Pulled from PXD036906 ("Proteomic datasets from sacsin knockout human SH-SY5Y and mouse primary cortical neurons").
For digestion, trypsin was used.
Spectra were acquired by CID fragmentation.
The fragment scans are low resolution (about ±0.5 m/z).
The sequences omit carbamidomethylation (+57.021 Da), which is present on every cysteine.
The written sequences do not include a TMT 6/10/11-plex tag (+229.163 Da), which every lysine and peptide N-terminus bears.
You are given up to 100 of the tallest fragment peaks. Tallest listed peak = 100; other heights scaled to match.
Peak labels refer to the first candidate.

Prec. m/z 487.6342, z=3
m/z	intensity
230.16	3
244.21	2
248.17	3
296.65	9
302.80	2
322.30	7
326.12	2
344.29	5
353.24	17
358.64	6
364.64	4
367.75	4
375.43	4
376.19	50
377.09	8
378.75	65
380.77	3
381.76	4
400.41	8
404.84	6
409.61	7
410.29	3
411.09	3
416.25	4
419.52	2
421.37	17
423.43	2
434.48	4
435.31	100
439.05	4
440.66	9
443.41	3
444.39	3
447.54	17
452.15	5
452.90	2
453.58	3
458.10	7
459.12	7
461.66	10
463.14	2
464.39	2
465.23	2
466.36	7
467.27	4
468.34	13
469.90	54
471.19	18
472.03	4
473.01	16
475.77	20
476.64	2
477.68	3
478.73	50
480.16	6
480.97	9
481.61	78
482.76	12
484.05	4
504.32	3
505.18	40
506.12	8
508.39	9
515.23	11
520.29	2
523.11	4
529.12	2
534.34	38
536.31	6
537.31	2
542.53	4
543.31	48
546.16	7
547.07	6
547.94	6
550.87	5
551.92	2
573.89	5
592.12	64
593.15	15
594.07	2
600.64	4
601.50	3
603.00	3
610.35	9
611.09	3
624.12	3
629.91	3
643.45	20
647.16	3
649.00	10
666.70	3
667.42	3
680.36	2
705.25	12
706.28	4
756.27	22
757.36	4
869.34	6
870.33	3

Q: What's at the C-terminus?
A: Lysine, K.

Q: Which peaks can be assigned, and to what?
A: {"296.65": "y3^2", "353.24": "y4^2", "376.19": "y1", "377.09": "y1 M+1", "378.75": "b4^2", "435.31": "b5^2", "469.90": "b6-H2O^2", "478.73": "b6^2", "480.16": "b2", "481.61": "parent-H2O^3", "505.18": "y2", "506.12": "y2 M+1", "534.34": "b7-H2O^2", "543.31": "b7^2", "592.12": "y3", "593.15": "y3 M+1", "705.25": "y4", "706.28": "y4 M+1", "756.27": "b4", "757.36": "b4 M+1", "869.34": "b5", "870.33": "b5 M+1"}

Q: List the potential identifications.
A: HIYLLSEK (near certain)

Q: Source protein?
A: Plexin-A3 (Plxna3, P70208), residues 475 to 482.